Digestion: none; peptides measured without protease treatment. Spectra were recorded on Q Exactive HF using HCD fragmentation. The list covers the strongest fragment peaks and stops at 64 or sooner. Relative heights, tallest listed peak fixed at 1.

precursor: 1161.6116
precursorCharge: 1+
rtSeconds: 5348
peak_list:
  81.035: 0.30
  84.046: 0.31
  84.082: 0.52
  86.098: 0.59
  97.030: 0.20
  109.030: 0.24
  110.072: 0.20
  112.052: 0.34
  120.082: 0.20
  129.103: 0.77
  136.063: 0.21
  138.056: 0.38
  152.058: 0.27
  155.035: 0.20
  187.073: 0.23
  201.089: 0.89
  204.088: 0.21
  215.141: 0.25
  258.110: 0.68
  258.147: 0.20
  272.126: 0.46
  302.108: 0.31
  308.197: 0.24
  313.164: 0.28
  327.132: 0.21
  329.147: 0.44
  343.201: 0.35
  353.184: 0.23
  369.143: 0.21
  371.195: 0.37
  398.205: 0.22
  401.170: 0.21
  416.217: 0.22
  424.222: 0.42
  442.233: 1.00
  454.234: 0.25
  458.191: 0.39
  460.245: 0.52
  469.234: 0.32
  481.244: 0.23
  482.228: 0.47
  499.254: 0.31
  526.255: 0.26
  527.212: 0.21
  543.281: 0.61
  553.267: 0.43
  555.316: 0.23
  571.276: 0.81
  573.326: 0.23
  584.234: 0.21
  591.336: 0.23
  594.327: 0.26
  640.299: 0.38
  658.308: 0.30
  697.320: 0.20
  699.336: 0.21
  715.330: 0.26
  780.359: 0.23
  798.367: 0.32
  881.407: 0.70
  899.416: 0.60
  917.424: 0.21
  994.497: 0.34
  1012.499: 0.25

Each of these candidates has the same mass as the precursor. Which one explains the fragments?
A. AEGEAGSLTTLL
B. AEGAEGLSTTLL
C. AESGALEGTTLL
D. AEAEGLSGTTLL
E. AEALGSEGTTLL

D fits best.

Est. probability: 99%
Ions assigned: [(591.336, "y_6"), (201.089, "b_2"), (272.126, "b_3"), (401.170, "b_4"), (458.191, "b_5"), (571.276, "b_6"), (658.308, "b_7"), (715.330, "b_8"), (917.424, "b_10"), (573.326, "y_6-H2O"), (553.267, "b_6-H2O"), (640.299, "b_7-H2O"), (697.320, "b_8-H2O"), (798.367, "b_9-H2O"), (899.416, "b_10-H2O"), (1012.499, "b_11-H2O"), (543.281, "a_6"), (258.110, "internal AEG"), (258.147, "internal GLS"), (371.195, "internal AEGL"), (84.046, "Imm-E-H2O"), (86.098, "Imm-L/I")]